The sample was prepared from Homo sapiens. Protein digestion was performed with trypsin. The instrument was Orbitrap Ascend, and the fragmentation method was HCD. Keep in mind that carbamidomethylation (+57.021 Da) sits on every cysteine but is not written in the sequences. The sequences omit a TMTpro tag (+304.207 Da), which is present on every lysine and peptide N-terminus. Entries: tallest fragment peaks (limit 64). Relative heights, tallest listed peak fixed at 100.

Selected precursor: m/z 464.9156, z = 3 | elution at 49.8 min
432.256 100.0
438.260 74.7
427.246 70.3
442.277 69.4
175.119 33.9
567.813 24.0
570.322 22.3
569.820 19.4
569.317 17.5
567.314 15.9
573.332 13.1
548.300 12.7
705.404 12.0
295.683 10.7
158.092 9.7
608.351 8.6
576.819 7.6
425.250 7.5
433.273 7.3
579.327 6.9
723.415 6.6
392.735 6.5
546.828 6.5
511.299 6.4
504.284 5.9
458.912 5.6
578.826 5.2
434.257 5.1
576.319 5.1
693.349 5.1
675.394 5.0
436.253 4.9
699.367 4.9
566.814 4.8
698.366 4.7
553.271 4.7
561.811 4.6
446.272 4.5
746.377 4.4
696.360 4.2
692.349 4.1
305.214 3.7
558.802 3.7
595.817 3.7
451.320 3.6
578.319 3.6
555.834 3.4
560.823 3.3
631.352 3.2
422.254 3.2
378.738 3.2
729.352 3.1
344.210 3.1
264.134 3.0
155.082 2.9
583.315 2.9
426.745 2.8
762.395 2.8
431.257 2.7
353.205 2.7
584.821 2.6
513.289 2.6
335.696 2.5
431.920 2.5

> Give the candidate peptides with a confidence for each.
ERPPS[Phospho]PGLR
Confidence: very high
Next best: n/a

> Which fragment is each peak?
internal PG (155.082), y1-NH3 (158.092), y1 (175.119), b2(2+) (295.683), tag ion (305.214), b3-NH3(2+) (335.696), b3(2+) (344.210), y7-H3PO4(2+) (353.205), b4(2+) (392.735), y4-NH3 (425.250), b5-H3PO4(2+) (427.246), y8-H3PO4(2+) (431.257), precursor-H3PO4(3+) (432.256), b1 (434.257), y4 (442.277), precursor-H2O(3+) (458.912), b7-H3PO4(2+) (504.284), y5-H3PO4 (511.299), b7(2+) (553.271), b8-H3PO4(2+) (560.823), b2-NH3 (573.332), y6-H3PO4 (608.351), y7-H3PO4 (705.404)